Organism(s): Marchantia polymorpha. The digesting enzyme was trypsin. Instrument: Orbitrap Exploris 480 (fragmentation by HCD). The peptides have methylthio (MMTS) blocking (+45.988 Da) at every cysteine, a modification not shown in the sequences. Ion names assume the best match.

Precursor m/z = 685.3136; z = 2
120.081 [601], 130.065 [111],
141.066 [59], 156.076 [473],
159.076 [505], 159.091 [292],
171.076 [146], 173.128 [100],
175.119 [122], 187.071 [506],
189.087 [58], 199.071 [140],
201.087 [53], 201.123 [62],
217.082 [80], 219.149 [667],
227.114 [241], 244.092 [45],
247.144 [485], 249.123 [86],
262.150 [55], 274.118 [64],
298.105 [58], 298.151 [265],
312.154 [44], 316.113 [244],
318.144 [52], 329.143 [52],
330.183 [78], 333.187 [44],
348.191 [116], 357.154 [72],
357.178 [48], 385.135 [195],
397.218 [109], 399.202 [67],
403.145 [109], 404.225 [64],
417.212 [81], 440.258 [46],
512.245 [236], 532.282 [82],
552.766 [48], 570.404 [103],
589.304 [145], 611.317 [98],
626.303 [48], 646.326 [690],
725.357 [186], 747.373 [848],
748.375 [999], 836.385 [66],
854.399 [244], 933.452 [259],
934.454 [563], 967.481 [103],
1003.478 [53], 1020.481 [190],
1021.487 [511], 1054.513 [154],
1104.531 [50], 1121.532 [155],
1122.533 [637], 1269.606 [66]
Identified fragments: 187.071 [b2] | 159.076 [a2] | 156.076 [y1] | 298.151 [y3] | 854.399 [y8] | 316.113 [b3] | 227.114 [y2] | 512.245 [y5] | 385.135 [b4-H2O] | 725.357 [y7] | 1054.513 [y10] | 397.218 [y4] | 403.145 [b4] | 967.481 [y9] | 611.317 [y6] | 836.385 [y8-H2O] | 298.105 [b3-H2O] | 329.143 [internal-NVD] | 357.178 [internal-LEN]
Assignment: DAESLENVDVAAH
Posterior probability: 0.99
Modified residues: none; Calculated mass: 1368.6157 Da; Error: -2.3 ppm; Share of listed intensity explained: 29%; Bonds covered: 11 of 12; Source protein: Uncharacterized protein (AXG93_1823s1020, A0A176VWK6); Cleavage: one end was not made by the enzyme